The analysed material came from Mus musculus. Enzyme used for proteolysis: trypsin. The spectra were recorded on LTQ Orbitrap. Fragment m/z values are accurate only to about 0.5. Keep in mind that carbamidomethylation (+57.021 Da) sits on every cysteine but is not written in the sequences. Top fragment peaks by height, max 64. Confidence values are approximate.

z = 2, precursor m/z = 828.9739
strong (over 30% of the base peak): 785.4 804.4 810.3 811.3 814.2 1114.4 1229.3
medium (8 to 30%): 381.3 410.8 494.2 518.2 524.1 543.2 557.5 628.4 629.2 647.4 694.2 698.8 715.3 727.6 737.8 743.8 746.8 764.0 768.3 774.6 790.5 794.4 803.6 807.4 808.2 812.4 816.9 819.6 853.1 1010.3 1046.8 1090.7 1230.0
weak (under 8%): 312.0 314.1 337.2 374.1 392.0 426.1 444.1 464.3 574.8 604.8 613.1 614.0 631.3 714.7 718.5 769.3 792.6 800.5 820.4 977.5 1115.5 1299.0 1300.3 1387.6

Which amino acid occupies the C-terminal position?
R, arginine.

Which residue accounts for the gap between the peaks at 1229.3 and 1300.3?
Difference 71.0, in line with alanine (A) (residue mass 71.0).

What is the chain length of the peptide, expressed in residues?
Peptide length = 16 residues.

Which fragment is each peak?
m/z 494.2: y4
m/z 804.4: y7 +PNV
m/z 1114.4: y10 +PNV
m/z 557.5: y10++
m/z 1229.3: y11 +D
m/z 1300.3: y12 +A
m/z 1387.6: y13 +S
m/z 694.2: y13++
m/z 743.8: y14++ +V
m/z 543.2: b6
m/z 853.1: b9 +PNV
m/z 819.6: precursor-H2O++
m/z 1115.5: y10 isotope

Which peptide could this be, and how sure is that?
VAVSADPNVPNVIVTR(+6) (prob. 99%)